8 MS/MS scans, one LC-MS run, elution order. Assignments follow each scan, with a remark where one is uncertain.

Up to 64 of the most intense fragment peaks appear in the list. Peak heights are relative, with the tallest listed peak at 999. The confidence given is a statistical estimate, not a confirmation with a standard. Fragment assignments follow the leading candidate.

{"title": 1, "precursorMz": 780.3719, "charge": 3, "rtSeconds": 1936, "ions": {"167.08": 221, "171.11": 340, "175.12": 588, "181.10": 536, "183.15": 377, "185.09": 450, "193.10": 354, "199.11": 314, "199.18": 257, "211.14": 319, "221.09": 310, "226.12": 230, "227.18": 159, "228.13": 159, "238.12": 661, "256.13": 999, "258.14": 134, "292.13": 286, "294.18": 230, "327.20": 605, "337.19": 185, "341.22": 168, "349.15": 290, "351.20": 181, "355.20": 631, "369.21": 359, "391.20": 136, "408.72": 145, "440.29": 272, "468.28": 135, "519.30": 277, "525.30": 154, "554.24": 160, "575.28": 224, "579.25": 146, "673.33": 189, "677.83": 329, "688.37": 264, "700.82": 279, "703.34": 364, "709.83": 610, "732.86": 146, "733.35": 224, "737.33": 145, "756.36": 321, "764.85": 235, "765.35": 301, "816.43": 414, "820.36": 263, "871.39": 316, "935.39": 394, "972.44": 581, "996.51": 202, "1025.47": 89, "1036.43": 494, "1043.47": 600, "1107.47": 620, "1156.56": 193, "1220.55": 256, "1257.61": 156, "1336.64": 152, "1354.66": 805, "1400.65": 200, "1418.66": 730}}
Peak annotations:
175.12	y1+
183.15	a2+
211.14	b2+
341.22	a4+
351.20	b4-H2O+
369.21	b4+
440.29	a5+
468.28	b5+
525.30	b6+
579.25	y4+
673.33	y6-CH4SO+
688.37	b7+
737.33	y6+
816.43	b8+
996.51	b10-H2O+
Putative IDs: {"IPSAVGYQPTLATDM(+57.02)GTM(+15.99)QER": 0.40}

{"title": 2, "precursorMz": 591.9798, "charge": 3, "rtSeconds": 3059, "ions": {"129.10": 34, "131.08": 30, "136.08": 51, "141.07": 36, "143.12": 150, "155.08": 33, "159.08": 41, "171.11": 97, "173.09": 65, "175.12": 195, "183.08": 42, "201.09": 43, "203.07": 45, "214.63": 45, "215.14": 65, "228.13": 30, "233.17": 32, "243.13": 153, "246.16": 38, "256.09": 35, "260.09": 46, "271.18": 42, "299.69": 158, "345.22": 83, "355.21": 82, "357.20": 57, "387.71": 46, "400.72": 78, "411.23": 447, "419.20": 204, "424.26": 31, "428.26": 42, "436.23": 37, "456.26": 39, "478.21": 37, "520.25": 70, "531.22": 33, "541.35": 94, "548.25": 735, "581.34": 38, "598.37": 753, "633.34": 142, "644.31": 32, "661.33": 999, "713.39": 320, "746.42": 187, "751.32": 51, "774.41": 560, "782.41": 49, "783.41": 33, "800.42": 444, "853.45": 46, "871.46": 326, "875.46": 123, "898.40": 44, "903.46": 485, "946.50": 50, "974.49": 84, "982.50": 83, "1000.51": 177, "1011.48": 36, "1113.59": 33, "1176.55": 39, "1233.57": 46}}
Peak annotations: no ion series assigned
Putative IDs: unidentified

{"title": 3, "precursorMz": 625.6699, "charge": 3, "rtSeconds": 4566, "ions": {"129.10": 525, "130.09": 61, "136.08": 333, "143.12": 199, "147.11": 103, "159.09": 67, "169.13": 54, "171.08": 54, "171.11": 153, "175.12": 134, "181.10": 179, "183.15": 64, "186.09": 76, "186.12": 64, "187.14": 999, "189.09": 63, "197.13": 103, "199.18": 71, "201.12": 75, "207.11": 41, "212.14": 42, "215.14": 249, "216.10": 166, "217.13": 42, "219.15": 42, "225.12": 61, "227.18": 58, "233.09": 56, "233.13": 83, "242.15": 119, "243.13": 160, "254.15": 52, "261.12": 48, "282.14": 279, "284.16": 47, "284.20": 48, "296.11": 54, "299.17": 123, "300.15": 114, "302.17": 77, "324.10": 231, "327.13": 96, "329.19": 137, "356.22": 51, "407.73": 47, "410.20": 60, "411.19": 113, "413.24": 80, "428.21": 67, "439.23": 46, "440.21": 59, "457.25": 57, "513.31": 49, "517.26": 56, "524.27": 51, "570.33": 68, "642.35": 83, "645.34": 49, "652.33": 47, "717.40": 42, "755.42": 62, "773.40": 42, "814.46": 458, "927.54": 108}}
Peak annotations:
129.10	y1-H2O+
130.09	y1-NH3+
147.11	y1+
187.14	a2+
197.13	b2-H2O+
215.14	b2+
282.14	int(GLE-H2O)
299.17	int(LQG)
300.15	int(GLE)
356.22	int(LEI)
413.24	int(GLEI)
428.21	int(QGLE)
513.31	b5+
642.35	b6+
645.34	y5-H2O+
Putative IDs: {"TLQGLEIELQSQLSM(+57.02)K": 0.25, "TIQGLEIELQSQLSM(+57.02)K": 0.10}

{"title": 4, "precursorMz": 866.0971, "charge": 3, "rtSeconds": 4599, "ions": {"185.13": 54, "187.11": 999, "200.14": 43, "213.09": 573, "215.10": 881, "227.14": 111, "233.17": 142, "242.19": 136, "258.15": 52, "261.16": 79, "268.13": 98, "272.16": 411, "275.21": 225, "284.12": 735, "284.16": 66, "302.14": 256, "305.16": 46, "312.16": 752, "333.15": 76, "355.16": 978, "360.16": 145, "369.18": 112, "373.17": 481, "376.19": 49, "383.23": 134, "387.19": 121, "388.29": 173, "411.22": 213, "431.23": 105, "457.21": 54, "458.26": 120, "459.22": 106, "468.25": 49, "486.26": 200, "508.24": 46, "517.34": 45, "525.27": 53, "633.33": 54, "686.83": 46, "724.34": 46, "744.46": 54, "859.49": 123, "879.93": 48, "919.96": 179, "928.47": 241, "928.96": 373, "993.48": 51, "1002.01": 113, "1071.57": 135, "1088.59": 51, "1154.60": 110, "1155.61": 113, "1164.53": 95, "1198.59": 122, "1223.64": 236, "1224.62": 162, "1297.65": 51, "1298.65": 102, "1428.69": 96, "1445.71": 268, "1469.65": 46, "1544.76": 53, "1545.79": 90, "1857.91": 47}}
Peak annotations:
928.47	y7+
1198.59	y21++
1297.65	precursor++
Putative IDs: {"VVIGMDVAASEFFRSGKYDLDFK selected as M+2": 0.60}

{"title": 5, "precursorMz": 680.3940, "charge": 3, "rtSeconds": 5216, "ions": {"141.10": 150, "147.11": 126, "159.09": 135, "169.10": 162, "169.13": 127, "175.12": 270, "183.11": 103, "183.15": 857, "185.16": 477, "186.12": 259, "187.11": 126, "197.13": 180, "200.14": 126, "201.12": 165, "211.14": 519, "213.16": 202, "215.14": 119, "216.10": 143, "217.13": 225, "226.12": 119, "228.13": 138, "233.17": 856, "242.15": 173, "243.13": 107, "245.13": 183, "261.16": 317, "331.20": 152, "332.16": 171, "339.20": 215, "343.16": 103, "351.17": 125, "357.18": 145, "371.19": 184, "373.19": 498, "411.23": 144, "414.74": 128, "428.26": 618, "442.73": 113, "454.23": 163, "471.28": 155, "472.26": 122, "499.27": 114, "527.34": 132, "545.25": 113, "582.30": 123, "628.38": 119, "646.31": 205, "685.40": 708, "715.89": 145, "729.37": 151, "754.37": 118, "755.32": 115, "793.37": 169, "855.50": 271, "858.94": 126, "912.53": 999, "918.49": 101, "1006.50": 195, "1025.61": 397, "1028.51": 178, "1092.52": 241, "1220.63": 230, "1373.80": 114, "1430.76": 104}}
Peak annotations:
175.12	y1+
183.15	a2+
211.14	b2+
228.13	int(IGG)
339.20	int(PLQ)
343.16	int(QDV)
357.18	int(LQD)
411.23	y4-NH3+
428.26	y4+
454.23	int(PLQD)
499.27	b8-NH3++
628.38	y6+
685.40	y7+
855.50	y9+
912.53	y10+
1025.61	y11+
1373.80	y13+
Putative IDs: {"LPLQDVYK(+57.02)IGGIGTVPVGR": 0.70}

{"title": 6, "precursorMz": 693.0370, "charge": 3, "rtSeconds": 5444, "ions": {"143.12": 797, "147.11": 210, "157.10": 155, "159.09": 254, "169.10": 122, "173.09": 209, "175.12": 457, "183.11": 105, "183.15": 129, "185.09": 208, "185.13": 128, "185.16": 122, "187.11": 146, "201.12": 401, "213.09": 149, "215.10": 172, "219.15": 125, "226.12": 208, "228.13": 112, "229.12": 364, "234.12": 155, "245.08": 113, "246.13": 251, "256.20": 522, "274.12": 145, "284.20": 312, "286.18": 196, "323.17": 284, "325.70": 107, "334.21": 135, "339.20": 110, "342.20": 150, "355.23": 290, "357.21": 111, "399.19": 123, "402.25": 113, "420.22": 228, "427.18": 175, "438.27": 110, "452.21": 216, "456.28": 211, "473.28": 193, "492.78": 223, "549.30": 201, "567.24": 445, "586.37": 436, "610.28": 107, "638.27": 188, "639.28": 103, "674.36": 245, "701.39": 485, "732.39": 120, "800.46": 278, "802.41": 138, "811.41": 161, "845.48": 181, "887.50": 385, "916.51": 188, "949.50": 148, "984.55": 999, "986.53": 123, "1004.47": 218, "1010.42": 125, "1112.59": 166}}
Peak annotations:
143.12	a1+
157.10	int(PS-CO)
169.10	int(AP)
173.09	int(AT)
175.12	y1+
185.09	int(PS)
185.13	int(LA)
187.11	int(SV)
201.12	int(DI-CO)
215.10	int(VD)
226.12	int(PQ)
228.13	int(NI)
229.12	int(DI)
245.08	int(ED)
256.20	a2+
284.20	b2+
286.18	int(LAT)
323.17	int(PPQ)
355.23	b3+
399.19	int(PSVD)
402.25	y3+
438.27	b4-H2O+
452.21	int(PPQE)
456.28	b4+
473.28	y4+
492.78	y9++
567.24	int(PPQED)
586.37	y5+
701.39	y6+
800.46	y7+
802.41	y15-H2O++
811.41	y15++
887.50	y8+
984.55	y9+
Putative IDs: {"(+57.02)-ILATPPQEDAPSVDIANIR": 0.70}

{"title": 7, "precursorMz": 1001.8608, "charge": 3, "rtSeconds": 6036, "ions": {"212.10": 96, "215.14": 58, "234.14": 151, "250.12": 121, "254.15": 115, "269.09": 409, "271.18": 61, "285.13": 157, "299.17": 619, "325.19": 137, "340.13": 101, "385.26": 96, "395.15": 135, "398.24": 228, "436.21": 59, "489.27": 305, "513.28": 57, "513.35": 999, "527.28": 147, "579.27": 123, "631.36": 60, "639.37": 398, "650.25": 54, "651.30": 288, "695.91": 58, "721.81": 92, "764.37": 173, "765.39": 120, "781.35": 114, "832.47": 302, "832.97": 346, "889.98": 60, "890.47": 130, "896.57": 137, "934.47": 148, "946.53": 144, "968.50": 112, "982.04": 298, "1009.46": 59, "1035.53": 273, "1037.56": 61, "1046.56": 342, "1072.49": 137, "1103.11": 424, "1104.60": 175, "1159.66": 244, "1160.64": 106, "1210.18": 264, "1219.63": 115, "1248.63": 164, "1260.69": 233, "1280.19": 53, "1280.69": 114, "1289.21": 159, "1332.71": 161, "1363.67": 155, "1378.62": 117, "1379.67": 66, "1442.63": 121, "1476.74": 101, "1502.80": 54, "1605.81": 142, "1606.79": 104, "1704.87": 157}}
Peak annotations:
215.14	int(TL)
269.09	b3+
271.18	y2-NH3+
340.13	b4+
385.26	y3+
513.35	y4+
639.37	y11++
695.91	y12++
781.35	b9-H2O+
832.47	y14++
832.97	y14++ 13C
889.98	y15++
946.53	y16++
982.04	y17++
1037.56	y18-H2O++
1046.56	y18++
1103.11	y19++
1159.66	y20++
1210.18	y21++
1260.69	y22++
1280.19	y23-H2O++
1280.69	y23-NH3++
1289.21	y23++
1332.71	y24++
Putative IDs: {"D(-18.01)GNASGTTLLEALDC(+57.02)ILPPTRPTDKPLR": 0.85}
Modifications: dehydration on D1 and carbamidomethylation on C15; Bond coverage: 16 of 27

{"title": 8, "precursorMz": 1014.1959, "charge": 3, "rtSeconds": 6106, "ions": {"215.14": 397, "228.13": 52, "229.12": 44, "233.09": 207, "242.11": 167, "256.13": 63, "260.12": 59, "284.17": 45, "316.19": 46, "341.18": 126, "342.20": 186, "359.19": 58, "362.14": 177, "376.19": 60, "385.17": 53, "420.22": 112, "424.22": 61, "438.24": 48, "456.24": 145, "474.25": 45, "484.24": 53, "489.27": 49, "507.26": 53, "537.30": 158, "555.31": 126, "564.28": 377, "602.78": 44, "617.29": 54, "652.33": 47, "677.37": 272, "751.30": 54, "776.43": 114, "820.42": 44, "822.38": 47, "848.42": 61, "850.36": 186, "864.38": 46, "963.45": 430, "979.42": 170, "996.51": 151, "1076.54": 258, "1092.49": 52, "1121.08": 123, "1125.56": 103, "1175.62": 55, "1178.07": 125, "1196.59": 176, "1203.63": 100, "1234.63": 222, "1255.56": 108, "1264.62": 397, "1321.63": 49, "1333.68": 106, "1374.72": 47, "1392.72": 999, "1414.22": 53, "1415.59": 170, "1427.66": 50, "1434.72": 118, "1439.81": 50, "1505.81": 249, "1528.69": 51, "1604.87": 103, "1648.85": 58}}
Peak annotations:
215.14	b2+
229.12	int(ID)
242.11	int(TGT-H2O)
260.12	int(TGT)
316.19	b3+
359.19	int(TGTV)
420.22	y3+
456.24	b5-H2O+
474.25	b5+
507.26	y4+
555.31	b6-H2O+
564.28	y5+
617.29	int(PVAEGY)
677.37	y6+
776.43	y7+
996.51	y9+
1125.56	y10+
1178.07	y23++
1196.59	y11+
1234.63	y24++
1374.72	y13-H2O+
1392.72	y13+
1505.81	y14+
1604.87	y15+
1648.85	b17+
Putative IDs: {"TLTGTVIDSGD(-18.01)GVTHVIPVAEGYVIGSC(+57.02)IK": 0.30, "TLTGTVID(-18.01)SGDGVTHVIPVAEGYVIGSC(+57.02)IK": 0.30, "TLTGTVIDSGDGVT(-18.01)HVIPVAEGYVIGSC(+57.02)IK": 0.10, "TLTGTVIDS(-18.01)GDGVTHVIPVAEGYVIGSC(+57.02)IK": 0.10}

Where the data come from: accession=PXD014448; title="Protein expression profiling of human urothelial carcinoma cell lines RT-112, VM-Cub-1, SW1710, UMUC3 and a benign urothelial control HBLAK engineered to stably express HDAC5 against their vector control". Taxon: Homo sapiens. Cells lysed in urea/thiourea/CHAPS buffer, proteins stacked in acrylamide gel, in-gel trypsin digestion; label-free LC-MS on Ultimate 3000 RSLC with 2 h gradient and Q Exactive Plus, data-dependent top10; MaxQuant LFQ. Proteolytic enzyme: trypsin. Spectra were acquired by HCD fragmentation.